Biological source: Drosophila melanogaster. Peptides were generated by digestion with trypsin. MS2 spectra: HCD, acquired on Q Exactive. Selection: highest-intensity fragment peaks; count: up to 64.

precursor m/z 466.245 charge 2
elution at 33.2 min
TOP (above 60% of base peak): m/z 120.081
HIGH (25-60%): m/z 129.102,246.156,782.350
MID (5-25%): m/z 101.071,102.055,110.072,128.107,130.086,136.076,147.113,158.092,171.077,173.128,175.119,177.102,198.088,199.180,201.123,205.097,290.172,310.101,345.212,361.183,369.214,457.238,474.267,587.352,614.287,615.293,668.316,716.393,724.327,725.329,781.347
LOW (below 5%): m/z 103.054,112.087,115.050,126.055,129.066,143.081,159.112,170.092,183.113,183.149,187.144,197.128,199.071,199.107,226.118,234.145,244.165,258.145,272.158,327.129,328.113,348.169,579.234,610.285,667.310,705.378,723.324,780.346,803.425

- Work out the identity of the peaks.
  - y1 +R, 175.12
- y2 +A, 246.16
- y3 +D, 361.18
- y4 +L, 474.27
- y5 +L, 587.35
- y6 +E, 716.39
- y7 +S, 803.43
- y1-NH3, 158.09
- b2-H2O, 198.09
- b2-NH3, 199.07
- b3-H2O, 327.13
- b3-NH3, 328.11
- a1, 101.07
- p-H2O++, 457.24
- imm(E), 102.06
- imm(R-NH3), 112.09

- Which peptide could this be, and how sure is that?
  QSELLDAR (0.99)

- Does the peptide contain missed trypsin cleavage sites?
  It has none.

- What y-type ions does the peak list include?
  y1, y2, y3, y4, y5, y6 and y7.

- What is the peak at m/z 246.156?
  The ion y2 gives the peak at m/z 246.156; it corresponds to the last 2 residues (AR), charge 1+.

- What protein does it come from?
  Drosophila dodeca-satellite protein 1 (Dp1, Q9U982), residues 151 to 158.